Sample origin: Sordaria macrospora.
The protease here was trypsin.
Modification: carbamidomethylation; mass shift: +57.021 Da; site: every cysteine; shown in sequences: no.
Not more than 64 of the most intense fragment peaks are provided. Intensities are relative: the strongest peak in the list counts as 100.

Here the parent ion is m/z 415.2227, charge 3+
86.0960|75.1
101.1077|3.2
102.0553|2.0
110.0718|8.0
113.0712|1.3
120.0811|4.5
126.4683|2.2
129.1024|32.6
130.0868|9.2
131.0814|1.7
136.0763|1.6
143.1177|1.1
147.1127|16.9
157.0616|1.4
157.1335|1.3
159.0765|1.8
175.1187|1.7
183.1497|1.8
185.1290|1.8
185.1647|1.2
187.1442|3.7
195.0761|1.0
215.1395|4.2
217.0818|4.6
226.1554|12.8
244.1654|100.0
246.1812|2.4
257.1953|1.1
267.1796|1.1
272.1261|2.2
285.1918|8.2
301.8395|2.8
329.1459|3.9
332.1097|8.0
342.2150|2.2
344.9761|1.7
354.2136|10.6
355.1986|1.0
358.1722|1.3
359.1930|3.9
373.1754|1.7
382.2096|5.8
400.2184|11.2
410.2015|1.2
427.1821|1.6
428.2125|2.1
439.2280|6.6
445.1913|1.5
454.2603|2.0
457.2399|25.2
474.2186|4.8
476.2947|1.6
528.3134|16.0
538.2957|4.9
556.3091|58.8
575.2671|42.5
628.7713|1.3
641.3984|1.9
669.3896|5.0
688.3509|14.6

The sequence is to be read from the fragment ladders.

The precursor appears at m/z 415.2227 with charge 3+; its neutral mass is 1242.646 Da.

Starting from water plus a proton (19.018), the y series reads from the C-terminus:
y1 147.1127: +128.0949 = K
y2 244.1654: +97.0527 = P
y3 359.1930: +115.0276 = D
y4 474.2186: +115.0256 = D
y5 575.2671: +101.0485 = T
y6 688.3509: +113.0838 = L/I
From the last y ion to the intact peptide (MH+): 555.30 = an unread stretch

b ladder, read from the N-terminal end, beginning with a proton (1.007):
b(n) 285.1918: +284.1845 = possibly K + R
b(n) 400.2184: +115.0266 = D
b(n) 457.2399: +57.0215 = G
b(n) 556.3091: +99.0692 = V
b(n) 669.3896: +113.0805 = L/I

Sequence with mass gaps: <gap 284.1845>DGVLTDDPK. Read L as L or I.

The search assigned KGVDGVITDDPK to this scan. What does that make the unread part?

Gap 284.1845 -> KGV (284.185)
The whole peptide comes to 1242.646 Da, against 1242.646 measured.

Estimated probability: 99%
Assigned peaks:
m/z 147.1127: y1
m/z 244.1654: y2
m/z 359.1930: y3
m/z 474.2186: y4
m/z 575.2671: y5
m/z 688.3509: y6
m/z 285.1918: b3
m/z 400.2184: b4
m/z 457.2399: b5
m/z 556.3091: b6
m/z 669.3896: b7
m/z 129.1024: y1-H2O
m/z 130.0868: y1-NH3
m/z 226.1554: y2-H2O
m/z 267.1796: b3-H2O
m/z 382.2096: b4-H2O
m/z 439.2280: b5-H2O
m/z 538.2957: b6-H2O
m/z 101.1077: a1
m/z 257.1953: a3
m/z 528.3134: a6
m/z 641.3984: a7
m/z 187.1442: internal IT-CO
m/z 215.1395: internal IT
m/z 217.0818: internal TD
m/z 272.1261: internal GVD
m/z 329.1459: internal GVDG
m/z 332.1097: internal TDD
m/z 445.1913: internal ITDD
m/z 86.0960: immonium L/I